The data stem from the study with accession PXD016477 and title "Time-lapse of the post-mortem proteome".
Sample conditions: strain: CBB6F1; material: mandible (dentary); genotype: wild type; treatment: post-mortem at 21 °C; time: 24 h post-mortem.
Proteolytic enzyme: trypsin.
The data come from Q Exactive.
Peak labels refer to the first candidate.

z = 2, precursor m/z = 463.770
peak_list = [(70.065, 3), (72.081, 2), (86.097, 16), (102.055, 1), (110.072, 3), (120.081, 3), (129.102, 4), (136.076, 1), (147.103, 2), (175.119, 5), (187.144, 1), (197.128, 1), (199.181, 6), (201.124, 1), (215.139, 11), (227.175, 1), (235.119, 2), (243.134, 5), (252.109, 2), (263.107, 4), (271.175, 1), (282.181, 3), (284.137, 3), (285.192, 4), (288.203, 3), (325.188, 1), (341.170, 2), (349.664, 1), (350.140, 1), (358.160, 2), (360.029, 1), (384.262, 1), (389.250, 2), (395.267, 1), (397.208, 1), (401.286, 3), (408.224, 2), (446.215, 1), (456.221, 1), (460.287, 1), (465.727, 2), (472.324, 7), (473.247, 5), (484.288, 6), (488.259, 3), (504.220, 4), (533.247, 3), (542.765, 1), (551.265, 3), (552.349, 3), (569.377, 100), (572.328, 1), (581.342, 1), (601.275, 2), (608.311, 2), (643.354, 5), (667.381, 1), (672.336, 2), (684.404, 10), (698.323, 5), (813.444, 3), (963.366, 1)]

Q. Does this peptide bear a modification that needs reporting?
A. None.

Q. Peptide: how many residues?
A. Its length is 8 residues.

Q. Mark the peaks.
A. y1 = 175.119, y2 = 288.203, y3 = 401.286, y4 = 472.324, y5 = 569.377, y5++ = 285.192, y6 = 684.404, y7 = 813.444, b2 = 243.134, b3 = 358.160, y2-NH3 = 271.175, y3-NH3 = 384.262, y5-NH3 = 552.349, y6-NH3 = 667.381, a2 = 215.139, int LI-CO = 199.181, int LI = 227.175, int PAL = 282.181, int PALI = 395.267, int DPAL = 397.208, immonium P = 70.065, immonium L/I = 86.097, immonium E = 102.055

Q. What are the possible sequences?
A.
- IEDPALIR (prob. 0.99)